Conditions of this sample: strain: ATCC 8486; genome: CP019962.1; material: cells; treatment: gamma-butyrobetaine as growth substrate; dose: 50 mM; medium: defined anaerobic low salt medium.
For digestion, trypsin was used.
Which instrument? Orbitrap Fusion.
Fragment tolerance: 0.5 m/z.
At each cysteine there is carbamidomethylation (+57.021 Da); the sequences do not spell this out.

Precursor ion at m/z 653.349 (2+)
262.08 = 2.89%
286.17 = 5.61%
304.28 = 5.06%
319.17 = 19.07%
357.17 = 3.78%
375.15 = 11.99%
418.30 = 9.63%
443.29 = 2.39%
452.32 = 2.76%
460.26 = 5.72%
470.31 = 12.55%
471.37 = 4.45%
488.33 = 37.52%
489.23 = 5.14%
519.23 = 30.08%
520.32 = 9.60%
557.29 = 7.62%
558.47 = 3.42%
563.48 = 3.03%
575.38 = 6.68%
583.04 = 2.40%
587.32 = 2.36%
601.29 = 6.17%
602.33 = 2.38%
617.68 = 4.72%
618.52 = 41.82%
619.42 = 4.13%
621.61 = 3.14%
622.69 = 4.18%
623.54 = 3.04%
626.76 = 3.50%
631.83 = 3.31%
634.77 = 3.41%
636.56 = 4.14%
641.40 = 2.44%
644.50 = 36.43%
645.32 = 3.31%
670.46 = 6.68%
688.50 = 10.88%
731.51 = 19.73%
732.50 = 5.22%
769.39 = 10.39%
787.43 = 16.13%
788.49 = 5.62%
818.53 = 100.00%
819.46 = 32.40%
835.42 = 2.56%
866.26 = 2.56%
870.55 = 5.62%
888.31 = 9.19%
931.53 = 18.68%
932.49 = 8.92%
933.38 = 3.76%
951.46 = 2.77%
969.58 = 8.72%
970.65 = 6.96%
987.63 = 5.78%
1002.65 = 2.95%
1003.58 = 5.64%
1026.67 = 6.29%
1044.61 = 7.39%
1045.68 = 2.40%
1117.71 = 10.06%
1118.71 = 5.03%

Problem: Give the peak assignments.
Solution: 818.53 is y8, 618.52 is y6, 488.33 is b5, 644.50 is precursor-H2O^2, 819.46 is y8 13C, 519.23 is y5, 731.51 is y7, 319.17 is y3, 931.53 is y9, 787.43 is b8, 470.31 is b5-H2O, 375.15 is b4, 688.50 is b7, 769.39 is b8-H2O, 1117.71 is y11, 418.30 is y4, 520.32 is y5 13C, 932.49 is y9 13C, 969.58 is b10-H2O, 557.29 is b6-H2O, 1044.61 is b11, 575.38 is b6, 670.46 is b7-H2O, 1026.67 is b11-H2O, 601.29 is y6-NH3, 987.63 is b10, 460.26 is a5, 788.49 is b8 13C, 870.55 is b9-H2O, 286.17 is b3-H2O, 732.50 is y7 13C, 489.23 is b5 13C, 304.28 is b3, 1118.71 is y11 13C, 471.37 is b5-H2O 13C, 619.42 is y6 13C, 357.17 is b4-H2O, 558.47 is b6-H2O 13C, 1002.65 is y10, 262.08 is y2, 1045.68 is b11 13C, 602.33 is y6-NH3 13C

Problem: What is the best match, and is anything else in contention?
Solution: TSDAISLVTVGDK, confident, 99%

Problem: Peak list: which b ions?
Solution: b3, b4, b5, b6, b7, b8, b10 and b11.

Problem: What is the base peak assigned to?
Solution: m/z 818.53 is due to y8, that is, the last 8 residues (SLVTVGDK), charge 1+.

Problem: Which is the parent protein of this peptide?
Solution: S-methyl-5'-thioadenosine phosphorylase (mtnP, A0ABT5UPR3), residues 35 to 47.

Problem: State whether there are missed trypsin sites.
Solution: It has none.